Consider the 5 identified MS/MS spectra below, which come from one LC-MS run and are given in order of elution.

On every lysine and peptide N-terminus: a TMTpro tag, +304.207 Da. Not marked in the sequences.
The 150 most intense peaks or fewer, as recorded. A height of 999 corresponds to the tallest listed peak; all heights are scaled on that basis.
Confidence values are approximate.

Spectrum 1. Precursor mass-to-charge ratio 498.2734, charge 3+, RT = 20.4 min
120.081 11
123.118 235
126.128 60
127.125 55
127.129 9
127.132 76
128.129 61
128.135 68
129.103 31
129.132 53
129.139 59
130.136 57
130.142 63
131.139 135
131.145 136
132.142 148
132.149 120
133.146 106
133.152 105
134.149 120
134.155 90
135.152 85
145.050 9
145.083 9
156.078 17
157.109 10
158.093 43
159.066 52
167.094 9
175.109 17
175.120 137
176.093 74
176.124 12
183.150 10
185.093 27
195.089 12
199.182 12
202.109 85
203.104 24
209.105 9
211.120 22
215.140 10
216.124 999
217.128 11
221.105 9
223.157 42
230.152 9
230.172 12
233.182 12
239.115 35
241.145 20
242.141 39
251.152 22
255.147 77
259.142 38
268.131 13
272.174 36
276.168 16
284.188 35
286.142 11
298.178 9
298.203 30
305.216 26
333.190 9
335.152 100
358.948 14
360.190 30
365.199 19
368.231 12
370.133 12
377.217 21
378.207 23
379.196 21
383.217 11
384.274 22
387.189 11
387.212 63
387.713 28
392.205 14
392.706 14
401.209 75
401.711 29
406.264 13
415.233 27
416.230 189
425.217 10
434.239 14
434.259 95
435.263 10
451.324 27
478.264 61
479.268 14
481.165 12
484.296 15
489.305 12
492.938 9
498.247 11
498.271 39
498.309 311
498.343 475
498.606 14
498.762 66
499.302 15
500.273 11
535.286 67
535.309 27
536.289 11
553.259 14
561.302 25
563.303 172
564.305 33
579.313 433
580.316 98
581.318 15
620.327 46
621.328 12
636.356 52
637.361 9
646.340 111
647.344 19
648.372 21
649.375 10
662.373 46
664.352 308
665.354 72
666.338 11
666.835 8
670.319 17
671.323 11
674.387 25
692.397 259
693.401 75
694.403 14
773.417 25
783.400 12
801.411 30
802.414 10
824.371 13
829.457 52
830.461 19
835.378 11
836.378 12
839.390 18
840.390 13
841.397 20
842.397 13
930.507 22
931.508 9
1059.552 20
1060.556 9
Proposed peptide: EETHITTTTR
Estimated confidence: 0.99
Intensity explained: 54%
Protein: 480-kDa ankyrinG (Ank3, W6PPR4)
Position in protein: 2232-2241
Interpreted peaks:
- 579.31: y5
- 664.35: b3
- 692.40: y6
- 563.30: b2
- 132.14: tag reporter
- 175.12: y1
- 131.15: tag reporter
- 131.14: tag reporter
- 134.15: tag reporter
- 132.15: tag reporter
- 646.34: b3-H2O
- 133.15: tag reporter
- 133.15: tag reporter
- 580.32: y5 iso1
- 434.26: b1
- 134.16: tag reporter
- 135.15: tag reporter
- 127.13: tag reporter
- 401.21: b4++
- 693.40: y6 iso1
- 665.35: b3 iso1
- 128.14: tag reporter
- 130.14: tag reporter
- 478.26: y4
- 128.13: tag reporter
- 126.13: tag reporter
- 129.14: tag reporter
- 130.14: tag reporter
- 127.13: tag reporter
- 129.13: tag reporter
- 829.46: y7
- 636.36: a3
- 158.09: y1-NH3
- 223.16: int HI-CO
- 498.27: p+++
- 259.14: y2-NH3
- 239.12: int TH
- 564.31: b2 iso1
- 360.19: y3-NH3
- 801.41: b4
- 401.71: b4++ iso1
- 415.23: y7++
- 535.31: a2
- 185.09: int TT-H2O
- 305.22: tag ion
- 674.39: y6-H2O
- 561.30: y5-H2O
- 773.42: a4
- 203.10: int TT
- 930.51: y8
- 251.15: int HI
- 211.12: int TH-CO
- 377.22: y3
- 1059.55: y9
- 830.46: y7 iso1
- 647.34: b3-H2O iso1
- 175.11: int TT-CO
- 276.17: y2
- 581.32: y5 iso2
- 694.40: y6 iso2
- 392.21: b4-H2O++
- 479.27: y4 iso1
- 392.71: b4-H2O++ iso1
- 498.61: p+++ iso1
- 406.26: a1
- 176.12: y1 iso1
- 783.40: b4-H2O
- 215.14: int IT
- 435.26: b1 iso1
- 157.11: y1-H2O
- 802.41: b4 iso1
- 127.13: tag reporter
- 221.11: int TH-H2O
- 931.51: y8 iso1
- 637.36: a3 iso1
- 1060.56: y9 iso1

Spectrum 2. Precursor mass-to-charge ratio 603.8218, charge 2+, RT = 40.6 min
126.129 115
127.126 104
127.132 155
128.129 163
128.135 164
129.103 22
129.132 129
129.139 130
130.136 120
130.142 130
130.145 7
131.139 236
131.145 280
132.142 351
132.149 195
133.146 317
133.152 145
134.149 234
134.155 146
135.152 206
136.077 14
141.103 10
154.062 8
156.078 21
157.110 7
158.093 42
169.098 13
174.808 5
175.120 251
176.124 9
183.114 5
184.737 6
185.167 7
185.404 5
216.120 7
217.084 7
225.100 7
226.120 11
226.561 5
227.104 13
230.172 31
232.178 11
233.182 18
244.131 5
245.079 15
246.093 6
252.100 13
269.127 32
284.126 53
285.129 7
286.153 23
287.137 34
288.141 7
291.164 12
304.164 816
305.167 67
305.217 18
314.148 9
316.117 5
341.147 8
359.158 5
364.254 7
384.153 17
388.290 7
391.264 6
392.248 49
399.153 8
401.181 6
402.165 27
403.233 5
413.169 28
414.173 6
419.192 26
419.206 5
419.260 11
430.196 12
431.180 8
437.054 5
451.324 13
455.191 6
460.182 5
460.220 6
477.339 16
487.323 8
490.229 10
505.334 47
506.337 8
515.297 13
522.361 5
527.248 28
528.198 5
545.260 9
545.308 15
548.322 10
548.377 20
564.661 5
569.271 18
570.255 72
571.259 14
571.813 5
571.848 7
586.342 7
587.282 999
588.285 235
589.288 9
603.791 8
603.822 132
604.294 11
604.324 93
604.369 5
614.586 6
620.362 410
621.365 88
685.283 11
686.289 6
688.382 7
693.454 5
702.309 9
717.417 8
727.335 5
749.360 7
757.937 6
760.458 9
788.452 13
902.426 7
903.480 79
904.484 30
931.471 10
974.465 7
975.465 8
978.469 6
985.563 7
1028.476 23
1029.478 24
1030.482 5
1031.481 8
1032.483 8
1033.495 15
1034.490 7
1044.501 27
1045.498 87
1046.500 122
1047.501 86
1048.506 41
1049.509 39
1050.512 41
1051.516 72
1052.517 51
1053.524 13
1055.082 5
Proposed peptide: SLDPADER
Estimated confidence: 0.99
Intensity explained: 85%
Protein: Transcriptional repressor p66-beta (Gatad2b, Q8VHR5)
Position in protein: 17-24
Interpreted peaks:
- 587.28: y5
- 304.16: y2
- 620.36: b3
- 132.14: tag reporter
- 133.15: tag reporter
- 131.15: tag reporter
- 175.12: y1
- 131.14: tag reporter
- 588.29: y5 iso1
- 134.15: tag reporter
- 135.15: tag reporter
- 132.15: tag reporter
- 128.14: tag reporter
- 128.13: tag reporter
- 127.13: tag reporter
- 134.16: tag reporter
- 133.15: tag reporter
- 603.82: p++
- 130.14: tag reporter
- 129.14: tag reporter
- 129.13: tag reporter
- 130.14: tag reporter
- 126.13: tag reporter
- 127.13: tag reporter
- 604.32: p++ iso1
- 621.37: b3 iso1
- 903.48: b6
- 570.26: y5-NH3
- 305.17: y2 iso1
- 284.13: int DPA
- 392.25: b1
- 505.33: b2
- 158.09: y1-NH3
- 287.14: y2-NH3
- 904.48: b6 iso1
- 413.17: int PADE
- 402.17: y3-NH3
- 419.19: y3
- 286.15: y2-H2O
- 305.22: tag ion
- 569.27: y5-H2O
- 477.34: a2
- 245.08: int DE
- 571.26: y5-NH3 iso1
- 788.45: b5
- 169.10: int PA
- 685.28: y6-NH3
- 141.10: int PA-CO
- 490.23: y4
- 176.12: y1 iso1
- 589.29: y5 iso2
- 702.31: y6
- 760.46: a5
- 717.42: b4
- 506.34: b2 iso1
- 399.15: int DPAD
- 487.32: b2-H2O
- 157.11: y1-H2O
- 364.25: a1
- 130.15: tag reporter
- 217.08: int DE-CO
- 285.13: int DPA iso1
- 288.14: y2-NH3 iso1
- 401.18: y3-H2O
- 686.29: y6-NH3 iso1
- 414.17: int PADE iso1
- 316.12: int ADE

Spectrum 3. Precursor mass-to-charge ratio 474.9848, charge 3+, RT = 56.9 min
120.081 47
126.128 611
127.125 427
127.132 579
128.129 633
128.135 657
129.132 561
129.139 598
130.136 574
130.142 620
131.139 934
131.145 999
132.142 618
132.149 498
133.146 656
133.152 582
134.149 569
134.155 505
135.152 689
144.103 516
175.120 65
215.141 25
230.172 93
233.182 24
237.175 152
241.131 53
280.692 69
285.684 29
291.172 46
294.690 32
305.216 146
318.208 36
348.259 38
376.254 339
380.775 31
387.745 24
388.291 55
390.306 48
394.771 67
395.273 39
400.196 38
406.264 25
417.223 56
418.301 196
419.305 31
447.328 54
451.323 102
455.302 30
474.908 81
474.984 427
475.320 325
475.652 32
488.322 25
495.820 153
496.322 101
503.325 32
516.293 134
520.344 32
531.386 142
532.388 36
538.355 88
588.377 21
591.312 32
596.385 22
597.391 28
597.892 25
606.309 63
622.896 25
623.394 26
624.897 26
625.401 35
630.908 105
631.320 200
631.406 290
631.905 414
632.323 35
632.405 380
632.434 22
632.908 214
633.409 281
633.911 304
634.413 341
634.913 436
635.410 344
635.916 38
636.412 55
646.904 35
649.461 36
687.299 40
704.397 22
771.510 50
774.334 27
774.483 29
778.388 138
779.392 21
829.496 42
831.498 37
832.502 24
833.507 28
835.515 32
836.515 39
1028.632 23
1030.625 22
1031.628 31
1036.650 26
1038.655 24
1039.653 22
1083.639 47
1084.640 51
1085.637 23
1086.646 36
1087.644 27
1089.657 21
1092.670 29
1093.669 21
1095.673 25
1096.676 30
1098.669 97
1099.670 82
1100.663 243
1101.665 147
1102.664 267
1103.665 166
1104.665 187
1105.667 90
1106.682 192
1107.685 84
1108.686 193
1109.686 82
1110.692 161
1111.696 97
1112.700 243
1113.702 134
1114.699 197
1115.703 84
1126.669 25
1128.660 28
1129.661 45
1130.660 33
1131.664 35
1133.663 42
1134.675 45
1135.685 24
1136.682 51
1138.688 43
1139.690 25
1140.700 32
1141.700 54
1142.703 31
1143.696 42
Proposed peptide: IITRPSK
Estimated confidence: 0.90
Intensity explained: 56%
Protein: WD repeat-containing protein 18 (Wdr18, Q4VBE8)
Position in protein: 425-431
Interpreted peaks:
- 131.15: tag reporter
- 131.14: tag reporter
- 135.15: tag reporter
- 128.14: tag reporter
- 133.15: tag reporter
- 128.13: tag reporter
- 130.14: tag reporter
- 132.14: tag reporter
- 126.13: tag reporter
- 129.14: tag reporter
- 133.15: tag reporter
- 127.13: tag reporter
- 130.14: tag reporter
- 134.15: tag reporter
- 129.13: tag reporter
- 134.16: tag reporter
- 132.15: tag reporter
- 127.13: tag reporter
- 474.98: p+++
- 475.32: p+++ iso1
- 418.30: b1
- 305.22: tag ion
- 531.39: b2
- 451.32: y1
- 538.36: y2
- 394.77: b4++
- 771.51: b4-NH3
- 390.31: a1
- 395.27: b4++ iso1
- 532.39: b2 iso1
- 318.21: y3++
- 475.65: p+++ iso2
- 503.33: y6++
- 520.34: y2-H2O
- 419.31: b1 iso1
- 774.48: y4-NH3
- 387.75: y4-NH3++
- 632.43: b3

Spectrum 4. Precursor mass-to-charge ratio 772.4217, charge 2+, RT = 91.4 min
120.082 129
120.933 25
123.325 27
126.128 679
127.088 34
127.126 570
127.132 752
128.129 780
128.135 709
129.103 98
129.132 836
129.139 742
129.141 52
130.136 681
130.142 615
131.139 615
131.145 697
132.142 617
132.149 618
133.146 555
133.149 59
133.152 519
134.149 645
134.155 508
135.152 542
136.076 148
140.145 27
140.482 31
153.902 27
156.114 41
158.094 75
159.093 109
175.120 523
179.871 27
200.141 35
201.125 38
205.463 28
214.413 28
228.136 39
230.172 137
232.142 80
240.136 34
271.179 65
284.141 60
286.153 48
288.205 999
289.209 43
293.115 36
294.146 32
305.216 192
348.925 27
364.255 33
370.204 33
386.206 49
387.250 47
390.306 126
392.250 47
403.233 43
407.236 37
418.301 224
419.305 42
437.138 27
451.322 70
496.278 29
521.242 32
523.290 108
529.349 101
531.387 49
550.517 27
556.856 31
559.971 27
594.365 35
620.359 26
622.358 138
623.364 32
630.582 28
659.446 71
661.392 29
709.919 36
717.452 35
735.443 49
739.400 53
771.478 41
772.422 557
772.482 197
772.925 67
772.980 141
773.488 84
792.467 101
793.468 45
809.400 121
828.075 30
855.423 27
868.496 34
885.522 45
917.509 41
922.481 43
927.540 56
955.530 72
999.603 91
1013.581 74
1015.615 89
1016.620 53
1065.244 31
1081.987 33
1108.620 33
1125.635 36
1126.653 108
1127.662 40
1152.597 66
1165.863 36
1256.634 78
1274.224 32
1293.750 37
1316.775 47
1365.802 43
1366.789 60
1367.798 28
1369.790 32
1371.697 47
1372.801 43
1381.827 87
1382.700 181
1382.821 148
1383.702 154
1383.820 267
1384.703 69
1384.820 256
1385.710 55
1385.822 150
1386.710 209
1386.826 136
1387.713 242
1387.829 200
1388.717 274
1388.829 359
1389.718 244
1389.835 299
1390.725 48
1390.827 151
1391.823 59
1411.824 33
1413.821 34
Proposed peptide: SMVLGYWDIR
Estimated confidence: 0.99
Intensity explained: 67%
Protein: Glutathione S-transferase Mu 5 (Gstm5, P48774)
Position in protein: 5-14
Interpreted peaks:
- 288.21: y2
- 129.13: tag reporter
- 128.13: tag reporter
- 127.13: tag reporter
- 129.14: tag reporter
- 128.14: tag reporter
- 131.15: tag reporter
- 130.14: tag reporter
- 126.13: tag reporter
- 134.15: tag reporter
- 132.15: tag reporter
- 132.14: tag reporter
- 130.14: tag reporter
- 131.14: tag reporter
- 127.13: tag reporter
- 772.42: p++
- 133.15: tag reporter
- 135.15: tag reporter
- 175.12: y1
- 133.15: tag reporter
- 134.16: tag reporter
- 305.22: tag ion
- 136.08: imm. Y
- 622.36: b3
- 809.40: y6
- 159.09: imm. W
- 523.29: b2
- 792.47: b5
- 1256.63: b8
- 158.09: y1-NH3
- 955.53: b6
- 772.93: p++ iso1
- 1152.60: y9
- 271.18: y2-NH3
- 133.15: tag reporter
- 927.54: a6
- 129.14: tag reporter
- 386.21: y3-NH3
- 735.44: b4
- 392.25: b1
- 793.47: b5 iso1
- 289.21: y2 iso1
- 403.23: y3
- 922.48: y7
- 594.37: a3
- 364.26: a1
- 623.36: b3 iso1

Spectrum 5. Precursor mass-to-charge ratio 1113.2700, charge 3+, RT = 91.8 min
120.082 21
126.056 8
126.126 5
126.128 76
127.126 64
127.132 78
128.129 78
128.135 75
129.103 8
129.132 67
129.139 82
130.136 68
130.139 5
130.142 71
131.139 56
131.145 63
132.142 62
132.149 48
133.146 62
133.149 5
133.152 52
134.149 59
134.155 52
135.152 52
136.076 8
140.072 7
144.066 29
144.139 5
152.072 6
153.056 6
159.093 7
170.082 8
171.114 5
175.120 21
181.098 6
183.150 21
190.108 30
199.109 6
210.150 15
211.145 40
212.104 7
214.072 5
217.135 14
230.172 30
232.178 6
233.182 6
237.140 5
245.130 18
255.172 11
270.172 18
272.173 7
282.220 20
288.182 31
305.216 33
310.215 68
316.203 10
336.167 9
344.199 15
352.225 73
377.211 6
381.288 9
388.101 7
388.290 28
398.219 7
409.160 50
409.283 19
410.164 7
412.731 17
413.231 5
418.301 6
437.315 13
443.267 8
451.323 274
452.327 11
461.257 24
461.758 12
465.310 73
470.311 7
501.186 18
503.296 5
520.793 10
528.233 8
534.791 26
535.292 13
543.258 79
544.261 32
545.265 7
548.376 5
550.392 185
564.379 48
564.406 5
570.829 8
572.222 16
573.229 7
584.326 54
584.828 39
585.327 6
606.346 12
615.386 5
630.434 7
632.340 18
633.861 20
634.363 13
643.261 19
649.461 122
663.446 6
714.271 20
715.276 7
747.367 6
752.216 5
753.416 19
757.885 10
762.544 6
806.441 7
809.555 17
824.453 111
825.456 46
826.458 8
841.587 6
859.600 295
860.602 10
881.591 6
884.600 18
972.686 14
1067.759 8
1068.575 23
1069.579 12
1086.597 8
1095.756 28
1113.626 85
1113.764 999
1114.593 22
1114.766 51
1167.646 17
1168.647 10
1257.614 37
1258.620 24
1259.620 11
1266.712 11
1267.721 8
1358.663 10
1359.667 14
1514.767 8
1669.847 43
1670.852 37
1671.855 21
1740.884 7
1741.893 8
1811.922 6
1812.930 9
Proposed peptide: TAEFAPFVVFIAAPTITPGLNEDESLQR
Estimated confidence: 0.99
Intensity explained: 34%
Protein: Peripheral plasma membrane protein CASK (Cask, O70589)
Position in protein: 847-874
Interpreted peaks:
- 824.45: b5
- 129.14: tag reporter
- 128.13: tag reporter
- 127.13: tag reporter
- 126.13: tag reporter
- 128.14: tag reporter
- 130.14: tag reporter
- 130.14: tag reporter
- 129.13: tag reporter
- 127.13: tag reporter
- 131.15: tag reporter
- 132.14: tag reporter
- 133.15: tag reporter
- 134.15: tag reporter
- 131.14: tag reporter
- 134.16: tag reporter
- 133.15: tag reporter
- 135.15: tag reporter
- 132.15: tag reporter
- 825.46: b5 iso1
- 1669.85: y15
- 1670.85: y15 iso1
- 1257.61: y11
- 305.22: tag ion
- 1258.62: y11 iso1
- 1068.58: b7
- 1671.86: y15 iso2
- 120.08: imm. F
- 175.12: y1
- 753.42: b4
- 632.34: y5
- 1167.65: b8
- 1359.67: y12 iso1
- 606.35: b3
- 1069.58: b7 iso1
- 1266.71: b9
- 1259.62: y11 iso2
- 1358.66: y12
- 1168.65: b8 iso1
- 1812.93: y17 iso1
- 1741.89: y16 iso1
- 826.46: b5 iso2
- 1267.72: b9 iso1
- 1740.88: y16
- 806.44: b5-H2O
- 747.37: y6
- 1811.92: y17
- 133.15: tag reporter
- 130.14: tag reporter
- 126.13: tag reporter
- 503.30: y4

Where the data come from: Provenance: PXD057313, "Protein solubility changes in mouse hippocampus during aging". The specimen is from Mus musculus. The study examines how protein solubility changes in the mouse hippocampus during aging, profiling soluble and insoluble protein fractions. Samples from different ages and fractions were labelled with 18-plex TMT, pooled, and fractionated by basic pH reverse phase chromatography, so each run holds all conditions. Hippocampal tissue fractions run on short gels, in-gel trypsin digestion, TMT18-plex labelling, pooled, basic pH RP fractionation, nano C18 90 min gradient LC-MS/MS on Orbitrap Exploris 480, data-dependent HCD. The sample: run type: fraction series; material: hippocampus; fraction: 20. Proteolysis: trypsin. Run on Orbitrap Exploris 480, fragmented with HCD.